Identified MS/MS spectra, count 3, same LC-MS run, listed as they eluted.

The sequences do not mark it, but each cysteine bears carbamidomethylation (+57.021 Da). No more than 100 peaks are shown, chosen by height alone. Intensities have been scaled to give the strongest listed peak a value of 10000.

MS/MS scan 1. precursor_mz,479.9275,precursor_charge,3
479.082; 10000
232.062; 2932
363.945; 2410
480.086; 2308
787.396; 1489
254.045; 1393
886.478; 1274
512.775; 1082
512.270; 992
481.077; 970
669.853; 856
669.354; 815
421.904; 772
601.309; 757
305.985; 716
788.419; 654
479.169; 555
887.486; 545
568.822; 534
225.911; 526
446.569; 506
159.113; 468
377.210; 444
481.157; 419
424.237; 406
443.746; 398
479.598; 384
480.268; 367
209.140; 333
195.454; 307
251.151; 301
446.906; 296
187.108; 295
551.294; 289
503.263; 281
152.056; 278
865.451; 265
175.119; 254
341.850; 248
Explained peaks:
ion	m/z
a2	159.113
y1	175.119
b2	187.108
y3	377.210
y8^2	443.746
y12^3	446.569
y12^3 isotope	446.906
y9-H2O^2	503.263
y9^2	512.270
y9^2 isotope	512.775
b5	551.294
y10^2	568.822
y5	601.309
y12^2	669.354
y12^2 isotope	669.853
y7	787.396
y8	886.478
y8 isotope	887.486
Putative IDs:
  VSNLHVSVSHTTR selected as M+1 99%
Formula: C60H101N21O20 | Explained intensity: 30% | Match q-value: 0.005 | Order not fixed by the main ion series: S7-V8, S9-H10

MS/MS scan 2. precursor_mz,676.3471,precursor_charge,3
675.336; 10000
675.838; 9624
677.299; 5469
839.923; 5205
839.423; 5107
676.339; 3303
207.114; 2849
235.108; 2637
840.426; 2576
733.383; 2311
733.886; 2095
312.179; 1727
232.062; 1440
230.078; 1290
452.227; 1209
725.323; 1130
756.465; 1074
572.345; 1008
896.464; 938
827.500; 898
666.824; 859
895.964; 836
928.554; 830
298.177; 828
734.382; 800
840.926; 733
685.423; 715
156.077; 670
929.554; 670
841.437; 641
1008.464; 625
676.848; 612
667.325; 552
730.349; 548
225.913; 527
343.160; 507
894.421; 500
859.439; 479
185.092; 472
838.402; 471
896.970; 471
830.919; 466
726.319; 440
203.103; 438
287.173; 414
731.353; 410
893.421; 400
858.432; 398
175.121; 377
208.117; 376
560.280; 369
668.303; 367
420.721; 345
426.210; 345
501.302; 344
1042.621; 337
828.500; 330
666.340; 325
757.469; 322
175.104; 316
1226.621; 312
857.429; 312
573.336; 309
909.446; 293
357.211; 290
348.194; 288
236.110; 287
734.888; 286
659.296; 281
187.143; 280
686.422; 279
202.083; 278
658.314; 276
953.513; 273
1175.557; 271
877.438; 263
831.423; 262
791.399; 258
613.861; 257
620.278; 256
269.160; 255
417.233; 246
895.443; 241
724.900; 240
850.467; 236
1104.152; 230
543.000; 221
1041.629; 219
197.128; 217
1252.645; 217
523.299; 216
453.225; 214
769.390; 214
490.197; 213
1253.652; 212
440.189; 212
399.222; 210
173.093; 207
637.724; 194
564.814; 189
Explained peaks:
ion	m/z
y1	175.121
a2	207.114
a2 isotope	208.117
b2	235.108
b2 isotope	236.110
b3	348.194
internal PDGR	426.210
y4	452.227
b5	560.280
y6	668.303
y7	725.323
y14^2	733.383
y14^2 isotope	733.886
y14^2 2nd isotope	734.382
y14^2 3rd isotope	734.888
y16-NH3^2	830.919
y16-NH3^2 isotope	831.423
y8	838.402
y16^2	839.423
y16^2 isotope	839.923
y16^2 2nd isotope	840.426
y16^2 3rd isotope	840.926
y17^2	895.964
y17^2 isotope	896.464
y17^2 2nd isotope	896.970
y9	909.446
y12	1252.645
y12 isotope	1253.652
Putative IDs:
  AYLPDGRPFVALGTDGYGR selected as M+2 99%
Formula: C92H137N25O27 | Explained intensity: 36% | Order not fixed by the main ion series: A1-Y2, P4-D5, G6-R7, P8-V10, T14-D15, G16-G18

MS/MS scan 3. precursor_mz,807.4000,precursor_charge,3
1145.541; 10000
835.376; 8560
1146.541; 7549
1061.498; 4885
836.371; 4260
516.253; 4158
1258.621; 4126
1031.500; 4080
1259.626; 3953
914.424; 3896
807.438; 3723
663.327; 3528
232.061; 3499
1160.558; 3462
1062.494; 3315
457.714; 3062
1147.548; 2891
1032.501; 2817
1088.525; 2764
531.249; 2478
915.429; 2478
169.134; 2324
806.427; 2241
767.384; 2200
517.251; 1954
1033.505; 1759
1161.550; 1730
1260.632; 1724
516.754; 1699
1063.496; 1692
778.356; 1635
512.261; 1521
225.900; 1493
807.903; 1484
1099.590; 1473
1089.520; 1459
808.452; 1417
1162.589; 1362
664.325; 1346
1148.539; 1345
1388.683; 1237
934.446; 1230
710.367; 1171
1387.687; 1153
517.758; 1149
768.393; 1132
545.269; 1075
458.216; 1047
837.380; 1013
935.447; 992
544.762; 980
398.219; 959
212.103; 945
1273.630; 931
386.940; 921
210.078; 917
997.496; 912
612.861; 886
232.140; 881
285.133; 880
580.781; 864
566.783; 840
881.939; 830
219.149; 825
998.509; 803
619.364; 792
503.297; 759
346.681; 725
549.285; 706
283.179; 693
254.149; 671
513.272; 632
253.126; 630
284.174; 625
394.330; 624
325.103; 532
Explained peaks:
ion	m/z
internal NP	212.103
y2	232.140
internal GPV	254.149
b2	285.133
b6-H2O^2	346.681
b3	398.219
b8^2	457.714
b8^2 isotope	458.216
y5	503.297
b4	512.261
y10^2	516.253
y10^2 isotope	516.754
y10^2 2nd isotope	517.251
y10^2 3rd isotope	517.758
b9^2	531.249
y11^2	544.762
y11^2 isotope	545.269
b10^2	580.781
y6	663.327
y6 isotope	664.325
b6	710.367
b7	767.384
b7 isotope	768.393
y7	778.356
y8	835.376
b8	914.424
b8 isotope	915.429
y9	934.446
y9 isotope	935.447
b9-CH4SO	997.496
y10	1031.500
y10 isotope	1032.501
y10 2nd isotope	1033.505
b9	1061.498
b9 isotope	1062.494
b9 2nd isotope	1063.496
y11	1088.525
y11 isotope	1089.520
y12	1145.541
y12 isotope	1146.541
y12 2nd isotope	1147.548
b10	1160.558
y13	1258.621
y13 isotope	1259.626
y13 2nd isotope	1260.632
b11	1273.630
b13	1387.687
b13 isotope	1388.683
Putative IDs:
  FHINPTGM(ox)FVIGGPVGDCGLTGR selected as M+2 99%
Formula: C106H164N30O31S2 | Explained intensity: 75% | Order not fixed by the main ion series: F1-H2, P5-T6, G19-T21, G22-R23

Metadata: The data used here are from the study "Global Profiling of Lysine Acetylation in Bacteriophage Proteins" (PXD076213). The enzyme used for digestion was trypsin. Instrument used: Q Exactive HF. Fragmentation used: HCD.